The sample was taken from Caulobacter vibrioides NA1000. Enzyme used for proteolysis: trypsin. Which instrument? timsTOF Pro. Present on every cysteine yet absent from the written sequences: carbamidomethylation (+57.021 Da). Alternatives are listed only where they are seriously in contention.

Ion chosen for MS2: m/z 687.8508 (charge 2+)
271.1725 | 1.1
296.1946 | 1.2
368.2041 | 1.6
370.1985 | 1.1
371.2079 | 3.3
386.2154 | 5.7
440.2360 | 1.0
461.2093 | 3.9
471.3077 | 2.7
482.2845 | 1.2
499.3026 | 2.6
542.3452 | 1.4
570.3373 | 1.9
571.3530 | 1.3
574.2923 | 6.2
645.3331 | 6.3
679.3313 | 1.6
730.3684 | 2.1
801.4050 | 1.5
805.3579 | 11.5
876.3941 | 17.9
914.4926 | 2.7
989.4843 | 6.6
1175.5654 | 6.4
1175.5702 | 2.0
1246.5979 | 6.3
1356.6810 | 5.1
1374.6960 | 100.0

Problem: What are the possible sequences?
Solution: KAWLACAIGNDR
Match confidence: 0.99

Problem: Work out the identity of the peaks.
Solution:
ion	m/z
prec	1374.6960
y8	876.3941
y7	805.3579
y9	989.4843
y10	1175.5654
y6	645.3331
y11	1246.5979
y5	574.2923
b3	386.2154
y4	461.2093
internal AWL	371.2079
b8	914.4926
a4	471.3077
b4	499.3026
b6	730.3684
b5	570.3373
b3-H2O	368.2041
prec-NH3^2	679.3313
b7	801.4050
a5	542.3452

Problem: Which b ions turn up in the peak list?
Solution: b3, b4, b5, b6, b7 and b8.

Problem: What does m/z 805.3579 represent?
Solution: The peak at m/z 805.3579 is the ion y7, which here means the last 7 residues (CAIGNDR), charge 1+.

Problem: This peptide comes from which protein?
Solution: Acetyltransferase, GNAT family (CCNA_00859, A0A0H3C7Z7), residues 238 to 249.